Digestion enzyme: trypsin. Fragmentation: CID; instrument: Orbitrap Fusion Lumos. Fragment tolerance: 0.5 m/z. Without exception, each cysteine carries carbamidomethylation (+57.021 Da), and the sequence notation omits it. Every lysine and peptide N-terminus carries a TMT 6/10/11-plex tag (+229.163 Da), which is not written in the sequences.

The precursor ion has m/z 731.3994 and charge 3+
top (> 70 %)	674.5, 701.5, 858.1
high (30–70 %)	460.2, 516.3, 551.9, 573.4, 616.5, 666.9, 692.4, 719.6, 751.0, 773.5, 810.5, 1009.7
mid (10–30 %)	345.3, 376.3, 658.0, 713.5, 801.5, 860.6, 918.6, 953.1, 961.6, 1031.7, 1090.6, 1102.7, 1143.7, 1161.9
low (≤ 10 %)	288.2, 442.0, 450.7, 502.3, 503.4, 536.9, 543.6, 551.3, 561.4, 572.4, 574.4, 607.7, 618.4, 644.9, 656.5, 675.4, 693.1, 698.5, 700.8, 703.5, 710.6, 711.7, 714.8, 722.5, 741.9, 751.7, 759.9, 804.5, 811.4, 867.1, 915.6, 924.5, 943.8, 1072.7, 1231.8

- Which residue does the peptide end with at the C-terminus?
  Arginine [R].

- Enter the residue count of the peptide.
  The peptide is 18 residues long.

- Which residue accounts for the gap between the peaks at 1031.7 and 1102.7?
  The peaks are 71.0 apart, matching alanine (A) with residue mass 71.0.

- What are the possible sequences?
  CILSTNIAETSVTIDGIR
Probability: 0.99

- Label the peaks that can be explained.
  {"y2": 288.2, "y3": 345.3, "y4": 460.2, "b2": 503.4, "b7^2": 516.3, "y10-H2O^2": 536.9, "b8^2": 551.9, "y11-H2O^2": 572.4, "y5": 573.4, "y5 isotope": 574.4, "b3 or b9^2": 616.5, "y6-H2O": 656.5, "b10-H2O^2": 658.0, "b10^2": 666.9, "y6": 674.5, "y6 isotope": 675.4, "b11-H2O^2": 701.5, "b4": 703.5, "b11^2": 710.6, "b12-H2O^2": 751.0, "b12^2": 759.9, "y7": 773.5, "b13-H2O^2": 801.5, "b5": 804.5, "b13^2": 810.5, "b14-H2O^2": 858.1, "y8": 860.6, "b14^2": 867.1, "b15-H2O^2": 915.6, "b6": 918.6, "b15^2": 924.5, "b16^2": 953.1, "y9": 961.6, "b17^2": 1009.7, "b7": 1031.7, "y10-H2O": 1072.7, "y10": 1090.6, "b8": 1102.7, "y11-H2O": 1143.7, "b9": 1231.8}

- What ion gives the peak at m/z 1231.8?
  The ion at m/z 1231.8 is b9, corresponding to the first 9 residues (CILSTNIAE), charge 1+.

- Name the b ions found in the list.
  b2, b4, b5, b6, b7, b8, b9, b10, b11, b12, b13, b14, b15, b16 and b17.